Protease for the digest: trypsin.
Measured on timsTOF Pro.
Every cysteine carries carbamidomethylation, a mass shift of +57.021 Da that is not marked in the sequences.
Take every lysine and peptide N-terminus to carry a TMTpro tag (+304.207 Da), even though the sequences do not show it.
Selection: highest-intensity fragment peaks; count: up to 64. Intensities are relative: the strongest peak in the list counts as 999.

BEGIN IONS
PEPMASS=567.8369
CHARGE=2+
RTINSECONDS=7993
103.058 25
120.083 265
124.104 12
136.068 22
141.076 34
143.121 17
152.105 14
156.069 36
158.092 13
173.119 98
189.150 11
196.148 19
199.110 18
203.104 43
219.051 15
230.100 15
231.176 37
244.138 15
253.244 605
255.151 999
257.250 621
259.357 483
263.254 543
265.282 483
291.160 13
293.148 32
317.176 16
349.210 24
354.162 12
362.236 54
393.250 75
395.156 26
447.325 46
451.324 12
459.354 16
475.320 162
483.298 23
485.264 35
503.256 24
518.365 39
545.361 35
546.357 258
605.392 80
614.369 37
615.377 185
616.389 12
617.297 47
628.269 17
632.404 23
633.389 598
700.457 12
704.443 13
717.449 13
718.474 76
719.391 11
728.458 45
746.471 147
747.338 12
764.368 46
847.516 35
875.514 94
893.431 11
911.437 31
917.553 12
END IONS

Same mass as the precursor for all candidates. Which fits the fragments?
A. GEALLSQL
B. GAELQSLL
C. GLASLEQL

(C)
Totals of matched b and y ions: 2 for A, 1 for B and 6 for C.

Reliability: high
Ion assignments: 362.236 (b1), 447.325 (a2), 475.320 (b2), 485.264 (y4-NH3), 518.365 (a3), 546.357 (b3), 605.392 (a4), 615.377 (b4-H2O), 633.389 (b4), 718.474 (a5), 728.458 (b5-H2O), 746.471 (b5), 847.516 (a6), 875.514 (b6)